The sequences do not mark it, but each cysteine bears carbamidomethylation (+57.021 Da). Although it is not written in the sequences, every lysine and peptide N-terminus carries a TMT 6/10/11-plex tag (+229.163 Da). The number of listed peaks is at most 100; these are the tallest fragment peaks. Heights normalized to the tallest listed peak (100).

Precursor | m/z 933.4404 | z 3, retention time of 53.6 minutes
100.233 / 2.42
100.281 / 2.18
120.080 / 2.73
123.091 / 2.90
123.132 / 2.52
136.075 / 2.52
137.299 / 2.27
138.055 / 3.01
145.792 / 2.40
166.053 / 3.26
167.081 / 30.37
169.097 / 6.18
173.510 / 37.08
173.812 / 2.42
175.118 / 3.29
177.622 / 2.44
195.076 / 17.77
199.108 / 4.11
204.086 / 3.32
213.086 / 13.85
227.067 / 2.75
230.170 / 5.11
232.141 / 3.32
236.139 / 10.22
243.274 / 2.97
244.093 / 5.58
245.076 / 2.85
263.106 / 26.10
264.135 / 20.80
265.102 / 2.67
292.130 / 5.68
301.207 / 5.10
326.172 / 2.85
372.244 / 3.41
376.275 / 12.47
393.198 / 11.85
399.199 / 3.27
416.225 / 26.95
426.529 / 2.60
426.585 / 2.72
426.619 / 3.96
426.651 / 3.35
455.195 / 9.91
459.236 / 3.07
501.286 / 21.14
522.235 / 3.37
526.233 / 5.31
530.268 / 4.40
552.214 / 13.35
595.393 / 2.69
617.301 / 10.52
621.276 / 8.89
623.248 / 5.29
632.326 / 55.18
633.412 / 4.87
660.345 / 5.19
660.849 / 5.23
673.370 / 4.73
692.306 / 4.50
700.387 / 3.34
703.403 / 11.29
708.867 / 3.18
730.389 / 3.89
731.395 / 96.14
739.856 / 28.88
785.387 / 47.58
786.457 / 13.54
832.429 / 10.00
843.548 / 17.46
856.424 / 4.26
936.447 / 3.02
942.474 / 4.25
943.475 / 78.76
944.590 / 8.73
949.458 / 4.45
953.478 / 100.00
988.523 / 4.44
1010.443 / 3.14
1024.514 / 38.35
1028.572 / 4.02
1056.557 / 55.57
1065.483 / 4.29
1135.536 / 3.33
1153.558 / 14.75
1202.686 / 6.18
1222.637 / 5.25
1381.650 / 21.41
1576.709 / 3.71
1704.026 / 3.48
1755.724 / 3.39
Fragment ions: y1 = 175.12, y2 = 232.14, y4 = 416.23, y5 = 530.27, y6 = 617.30, y8 = 785.39, y8²⁺ = 393.20, y9 = 856.42, y10 = 953.48, y11 = 1024.51, y12 = 1153.56, y14 = 1381.65, y15²⁺ = 739.86, b1 = 301.21, b2 = 372.24, b3 = 501.29, b4 = 632.33, b5 = 731.40, b7 = 943.48, b8 = 1056.56, y4-NH3 = 399.20, y10-NH3 = 936.45, b10-H3PO4 = 1222.64, a5 = 703.40, AP internal = 169.10, PD internal = 213.09, PDL internal = 326.17, PPME internal = 455.20, PPMEA internal = 526.23, intact tag = 230.17
Putative IDs:
#1 AAEMVPDLPS[Phospho]PPMEAPAPASNPSGR (0.99)
PTMs: phosphorylation on S10
Molecular formula: C114[13C]4H190N30[15N]O41PS2
Monoisotopic mass: 2797.3019 Da
Bond coverage: 19 of 24
Protein: TOM1-like protein 2 (TOM1L2, Q6ZVM7)
Taxon: Homo sapiens
Residues whose order the peaks leave open: P6-D7, P9-S10, P12-M13, P18-A19, P22-S23

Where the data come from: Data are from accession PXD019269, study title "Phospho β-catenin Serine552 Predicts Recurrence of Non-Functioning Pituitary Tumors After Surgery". Species of origin: Homo sapiens. Conditions of this sample: material: pituitary tumour tissue; clinical group: non-functioning pituitary tumour; extract: TiO2 phosphopeptide enrichment; tmt channels: non-invasive/non-recurrent (126), invasive (127, 129), recurrent (130); fraction: bRPLC fraction 8. Enzyme used for proteolysis: trypsin. These are HCD spectra acquired on LTQ Orbitrap.